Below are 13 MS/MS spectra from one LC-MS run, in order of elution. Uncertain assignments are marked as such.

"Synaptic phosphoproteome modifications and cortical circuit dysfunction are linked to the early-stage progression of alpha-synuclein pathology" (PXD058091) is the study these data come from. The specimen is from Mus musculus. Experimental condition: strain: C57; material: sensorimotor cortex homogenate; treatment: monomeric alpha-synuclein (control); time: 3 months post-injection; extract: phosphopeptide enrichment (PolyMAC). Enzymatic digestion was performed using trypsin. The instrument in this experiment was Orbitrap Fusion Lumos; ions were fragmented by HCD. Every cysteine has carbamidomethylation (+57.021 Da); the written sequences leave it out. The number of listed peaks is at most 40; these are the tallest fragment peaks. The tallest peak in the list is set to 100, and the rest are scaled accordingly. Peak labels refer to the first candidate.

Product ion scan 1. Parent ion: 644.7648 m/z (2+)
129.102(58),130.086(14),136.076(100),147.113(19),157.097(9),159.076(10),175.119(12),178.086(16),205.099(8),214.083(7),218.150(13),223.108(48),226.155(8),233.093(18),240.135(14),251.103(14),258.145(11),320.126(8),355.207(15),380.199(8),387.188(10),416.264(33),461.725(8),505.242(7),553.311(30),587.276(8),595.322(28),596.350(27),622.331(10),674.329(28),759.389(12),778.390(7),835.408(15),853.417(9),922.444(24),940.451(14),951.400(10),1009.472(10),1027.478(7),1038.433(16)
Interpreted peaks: y1-H2O = 129.102, y1-NH3 = 130.086, Imm-Y = 136.076, y1 = 147.113, y2 = 218.150, a2 = 223.108, b2-H2O = 233.093, b2 = 251.103, b3-H2O = 320.126, y3 = 355.207, y5 = 553.311, y6-H3PO4 = 622.331, y9-H3PO4 = 853.417, y10-H3PO4 = 940.451, y9 = 951.400, y11-H3PO4 = 1027.478, y10 = 1038.433
Best match: YSSGSSS(ph)PTHAK
How sure: very likely
Alternatives: YSSGSS(ph)SPTHAK [long shot]
The site of the modification is ambiguous.
Matched intensity: 56%
Specificity: one end was not made by the enzyme

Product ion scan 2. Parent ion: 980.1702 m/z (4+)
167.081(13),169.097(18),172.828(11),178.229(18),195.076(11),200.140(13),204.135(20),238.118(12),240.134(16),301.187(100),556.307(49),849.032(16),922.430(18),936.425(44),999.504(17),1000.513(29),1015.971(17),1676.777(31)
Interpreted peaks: nothing assigned
Best match: unknown

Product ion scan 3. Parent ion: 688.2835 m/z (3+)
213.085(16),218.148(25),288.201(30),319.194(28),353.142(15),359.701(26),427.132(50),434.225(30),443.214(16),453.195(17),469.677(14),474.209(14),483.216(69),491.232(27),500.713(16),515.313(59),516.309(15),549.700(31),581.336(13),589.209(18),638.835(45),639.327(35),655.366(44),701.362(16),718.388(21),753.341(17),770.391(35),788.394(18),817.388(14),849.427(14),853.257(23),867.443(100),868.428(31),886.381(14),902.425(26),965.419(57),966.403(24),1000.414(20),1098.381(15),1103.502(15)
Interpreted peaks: internal PD = 213.085, y2 = 218.148, y3 = 319.194, b7-H2O 2+ = 427.132, y9-H3PO4 2+ = 434.225, y9-H2O 2+ = 474.209, y9 2+ = 483.216, b9-H3PO4 2+ = 500.713, y5 = 515.313, b9 2+ = 549.700, b5-H3PO4 = 589.209, y7-H3PO4 = 655.366, y7 = 753.341, y8-H3PO4 = 770.391, b7-H2O = 853.257, y9-H3PO4 = 867.443, b8-H3PO4 = 886.381, y9 = 965.419, b9-H3PO4 = 1000.414, b9 = 1098.381
Best match: KS(ph)HSS(ph)PSLNPDAS(ph)PVTAK
How sure: long shot
Alternatives: KSHS(ph)S(ph)PSLNPDAS(ph)PVTAK [long shot]; KS(ph)HS(ph)SPSLNPDAS(ph)PVTAK [long shot]
The site of the modification is ambiguous.

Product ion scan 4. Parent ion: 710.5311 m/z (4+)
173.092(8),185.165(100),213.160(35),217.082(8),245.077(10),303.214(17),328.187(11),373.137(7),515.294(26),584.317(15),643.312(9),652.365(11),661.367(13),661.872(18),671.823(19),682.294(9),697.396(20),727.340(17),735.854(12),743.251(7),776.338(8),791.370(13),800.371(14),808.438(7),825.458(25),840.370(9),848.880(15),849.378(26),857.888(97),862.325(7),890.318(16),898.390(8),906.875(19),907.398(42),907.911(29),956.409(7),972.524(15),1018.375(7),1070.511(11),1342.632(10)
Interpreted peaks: nothing assigned
Best match: not identified

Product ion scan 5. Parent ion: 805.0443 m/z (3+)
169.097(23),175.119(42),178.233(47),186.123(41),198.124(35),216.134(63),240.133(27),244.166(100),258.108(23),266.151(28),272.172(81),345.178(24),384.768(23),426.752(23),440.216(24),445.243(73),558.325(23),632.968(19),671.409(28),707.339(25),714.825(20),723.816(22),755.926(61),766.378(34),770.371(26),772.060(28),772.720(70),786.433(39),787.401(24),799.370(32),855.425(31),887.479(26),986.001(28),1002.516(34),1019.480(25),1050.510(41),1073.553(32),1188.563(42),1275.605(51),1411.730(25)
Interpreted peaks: internal GK = 186.123, b2-H2O = 198.124, b2 = 216.134, y2 = 244.166, internal QE = 258.108, b3 = 345.178, y5 = 445.243, y6 = 558.325, y7 = 671.409, b14-H3PO4 2+ = 714.825, y8 = 786.433, prec-NH3 3+ = 799.370, b8-H2O = 855.425, y9 = 887.479, y20-H3PO4 2+ = 986.001, y10 = 1002.516, y21-H3PO4 2+ = 1050.510, y11 = 1073.553, y12 = 1188.563
Best match: SKESLQEAGKS(ph)DAN(deam)TDLIGGSPK
How sure: very likely
Alternatives: n/a
Matched intensity: 50%

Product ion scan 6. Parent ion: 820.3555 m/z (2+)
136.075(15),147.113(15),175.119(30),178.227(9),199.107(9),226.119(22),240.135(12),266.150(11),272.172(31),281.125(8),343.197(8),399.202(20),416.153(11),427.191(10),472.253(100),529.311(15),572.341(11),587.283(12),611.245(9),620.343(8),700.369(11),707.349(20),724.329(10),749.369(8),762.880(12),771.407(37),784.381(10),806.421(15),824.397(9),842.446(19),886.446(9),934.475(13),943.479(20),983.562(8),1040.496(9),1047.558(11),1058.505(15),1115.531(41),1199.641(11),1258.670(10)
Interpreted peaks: y1 = 175.119, b6-H3PO4 = 427.191, y4 = 472.253, y5 = 587.283, y6 = 700.369, y8 = 886.446, y9 = 943.479, y10-H2O = 1040.496, y10 = 1058.505, y11 = 1115.531
Best match: S(ph)GGGSVGN(deam)GSVLDPAER
How sure: very likely
Alternatives: n/a
Matched intensity: 39%

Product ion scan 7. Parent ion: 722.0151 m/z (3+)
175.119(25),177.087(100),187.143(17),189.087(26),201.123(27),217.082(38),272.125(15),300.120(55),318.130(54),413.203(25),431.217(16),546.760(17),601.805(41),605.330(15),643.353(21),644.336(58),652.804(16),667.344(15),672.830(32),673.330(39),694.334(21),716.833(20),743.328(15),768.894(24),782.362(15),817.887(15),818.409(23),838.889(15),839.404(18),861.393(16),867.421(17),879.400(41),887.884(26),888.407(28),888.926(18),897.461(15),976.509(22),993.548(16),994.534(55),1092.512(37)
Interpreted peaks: y1 = 175.119, a2 = 189.087, b2 = 217.082, b3-H2O = 300.120, b3 = 318.130, b4-H2O = 413.203, b4 = 431.217, b6 = 644.336, y11-NH3 2+ = 652.804, y12-NH3 2+ = 716.833, y14-H3PO4 2+ = 768.894, y14 2+ = 817.887, y15 2+ = 867.421, y8-H2O = 897.461, y9-H2O = 994.534
Best match: SETLVNAQQT(ph)PLGTPKEN(deam)R
How sure: toss-up
Alternatives: SETLVN(deam)AQQT(ph)PLGTPKENR [long shot]; SETLVNAQQ(deam)T(ph)PLGTPKENR [long shot]; SETLVNAQ(deam)QT(ph)PLGTPKENR [long shot]

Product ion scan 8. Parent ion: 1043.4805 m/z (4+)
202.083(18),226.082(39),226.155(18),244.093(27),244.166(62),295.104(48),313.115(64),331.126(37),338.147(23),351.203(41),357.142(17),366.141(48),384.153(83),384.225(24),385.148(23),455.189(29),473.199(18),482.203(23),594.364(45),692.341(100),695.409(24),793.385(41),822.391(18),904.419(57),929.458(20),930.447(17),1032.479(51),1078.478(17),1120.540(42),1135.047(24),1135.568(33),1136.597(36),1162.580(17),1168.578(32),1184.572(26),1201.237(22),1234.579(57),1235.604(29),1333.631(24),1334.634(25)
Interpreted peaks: internal NS = 202.083, b2-H2O = 226.082, y2-H2O = 226.155, b2 = 244.093, y2 = 244.166, b3-H2O = 313.115, b3 = 331.126, b4-H2O = 384.153, y4-H3PO4 = 384.225, b5-H2O = 455.189, b5 = 473.199, y4 = 482.203, y6-H3PO4 = 594.364, y6 = 692.341, y7-H3PO4 = 695.409, y7 = 793.385, y8-NH3 = 904.419, y9-NH3 = 1032.479, y10 = 1120.540, y11-H3PO4 = 1136.597, y32 3+ = 1201.237, y11 = 1234.579, y12 = 1333.631, y12 iso1 = 1334.634
Best match: ENSAAPS(ph)PGRPQSAS(ph)PAKEEQKSETLVNAQQTPLGT(ph)PK
How sure: long shot
Alternatives: ENSAAPSPGRPQS(ph)AS(ph)PAKEEQKSETLVNAQQTPLGT(ph)PK [long shot]; ENSAAPSPGRPQSAS(ph)PAKEEQKS(ph)ETLVNAQQTPLGT(ph)PK [long shot]; ENSAAPS(ph)PGRPQS(ph)ASPAKEEQKSETLVNAQQTPLGT(ph)PK [long shot]
The site of the modification is ambiguous.

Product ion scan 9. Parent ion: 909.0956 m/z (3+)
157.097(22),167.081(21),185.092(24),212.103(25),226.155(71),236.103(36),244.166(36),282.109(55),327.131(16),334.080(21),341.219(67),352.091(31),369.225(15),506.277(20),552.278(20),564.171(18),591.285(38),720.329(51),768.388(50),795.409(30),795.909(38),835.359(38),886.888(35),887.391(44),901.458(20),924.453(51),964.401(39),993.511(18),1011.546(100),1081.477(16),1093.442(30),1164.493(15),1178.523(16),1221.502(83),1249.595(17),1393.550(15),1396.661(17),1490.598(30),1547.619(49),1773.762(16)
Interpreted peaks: a2 = 185.092, y2-H2O = 226.155, y2 = 244.166, y3 = 341.219, y14 2+ = 795.409, y14 2+ iso1 = 795.909
Best match: DPTSEGPGPSPNPPSWVRPDNEAPPK
How sure: toss-up
Alternatives: n/a

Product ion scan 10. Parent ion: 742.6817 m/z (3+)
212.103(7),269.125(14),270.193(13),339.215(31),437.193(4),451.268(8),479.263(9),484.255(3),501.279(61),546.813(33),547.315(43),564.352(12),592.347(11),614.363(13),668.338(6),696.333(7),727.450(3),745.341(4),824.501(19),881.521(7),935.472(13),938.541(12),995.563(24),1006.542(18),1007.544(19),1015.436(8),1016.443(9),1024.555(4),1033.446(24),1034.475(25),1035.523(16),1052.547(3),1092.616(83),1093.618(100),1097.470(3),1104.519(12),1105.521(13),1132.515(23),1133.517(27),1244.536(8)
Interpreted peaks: y9 = 1097.470, y10 = 1244.536
Best match: VQLY(ph)RIQFNESFAEMNR isolated at M+1
How sure: long shot
Alternatives: VQLYRIQFNES(ph)FAEMNR isolated at M+1 [long shot]
The site of the modification is ambiguous.

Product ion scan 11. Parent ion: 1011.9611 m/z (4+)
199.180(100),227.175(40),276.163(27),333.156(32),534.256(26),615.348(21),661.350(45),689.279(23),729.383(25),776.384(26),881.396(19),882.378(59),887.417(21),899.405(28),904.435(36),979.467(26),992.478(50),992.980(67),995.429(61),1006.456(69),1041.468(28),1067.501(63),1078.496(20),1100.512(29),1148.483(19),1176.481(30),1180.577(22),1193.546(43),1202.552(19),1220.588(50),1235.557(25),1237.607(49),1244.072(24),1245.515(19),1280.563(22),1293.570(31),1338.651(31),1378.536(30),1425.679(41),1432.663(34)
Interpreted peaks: a2 = 199.180, b2 = 227.175, y2 = 276.163, y5 = 615.348, y6 = 729.383, y17-H3PO4 2+ = 992.478, y17-H3PO4 2+ iso1 = 992.980, y17 2+ = 1041.468, y19-H3PO4 2+ = 1100.512, y21-H3PO4 2+ = 1193.546, y10 = 1220.588, y22-H3PO4 2+ = 1244.072, y12 = 1432.663
Best match: IISANGCKVDNSSLTGESEPQTRS(ph)PDFTNENPLETR isolated at M+1
How sure: likely
Alternatives: IISANGCKVDNSSLTGESEPQT(ph)RSPDFTNENPLETR isolated at M+1 [long shot]
The site of the modification is ambiguous.

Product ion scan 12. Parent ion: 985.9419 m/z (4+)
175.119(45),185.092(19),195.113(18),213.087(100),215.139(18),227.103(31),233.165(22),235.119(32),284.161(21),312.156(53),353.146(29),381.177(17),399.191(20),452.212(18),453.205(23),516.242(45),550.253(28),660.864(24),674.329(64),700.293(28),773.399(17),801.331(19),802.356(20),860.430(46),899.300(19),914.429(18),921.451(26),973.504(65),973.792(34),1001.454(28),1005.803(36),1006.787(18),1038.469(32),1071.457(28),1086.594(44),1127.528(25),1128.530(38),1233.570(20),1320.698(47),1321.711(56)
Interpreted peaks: y1 = 175.119, a2 = 233.165, internal SVP = 284.161, internal PDV = 312.156, internal PPPEE = 550.253, y11 2+ = 660.864, y5 = 674.329, y6 = 773.399, y7 = 860.430, y8 = 973.504, y9 = 1086.594, y11 = 1320.698, y11 iso1 = 1321.711
Best match: FLPDVS(ph)APPPEEPHSDS(ph)EGAGSGAQPHLLSVPELCR isolated at M+1
How sure: long shot
Alternatives: FLPDVS(ph)APPPEEPHSDSEGAGS(ph)GAQPHLLSVPELCR isolated at M+1 [long shot]; FLPDVS(ph)APPPEEPHS(ph)DSEGAGSGAQPHLLSVPELCR isolated at M+1 [long shot]; FLPDVSAPPPEEPHS(ph)DS(ph)EGAGSGAQPHLLSVPELCR isolated at M+1 [long shot]
The site of the modification is ambiguous.

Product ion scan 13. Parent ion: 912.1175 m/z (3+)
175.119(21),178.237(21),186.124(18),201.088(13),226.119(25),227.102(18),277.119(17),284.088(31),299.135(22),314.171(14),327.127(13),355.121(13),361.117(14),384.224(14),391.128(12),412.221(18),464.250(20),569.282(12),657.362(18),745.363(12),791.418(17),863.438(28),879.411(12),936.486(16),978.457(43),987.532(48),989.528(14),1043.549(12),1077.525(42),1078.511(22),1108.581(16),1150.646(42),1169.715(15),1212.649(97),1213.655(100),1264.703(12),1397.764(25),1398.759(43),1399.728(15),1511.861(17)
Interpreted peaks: y1 = 175.119, b3-H2O = 284.088, internal EAI = 314.171, b4-H2O = 355.121, internal CEA = 361.117, internal TCE = 391.128, internal GKPQ(deam) = 412.221, y6 = 791.418, y16 2+ = 936.486, y8 = 987.532, y18 2+ = 1043.549, b20-H2O 2+ = 1078.511, y10 = 1213.655, y12 = 1398.759, y13 = 1511.861
Best match: EGDAFELTCEAIGKPQ(deam)PVMVTWVR
How sure: very likely
Alternatives: n/a
Matched intensity: 41%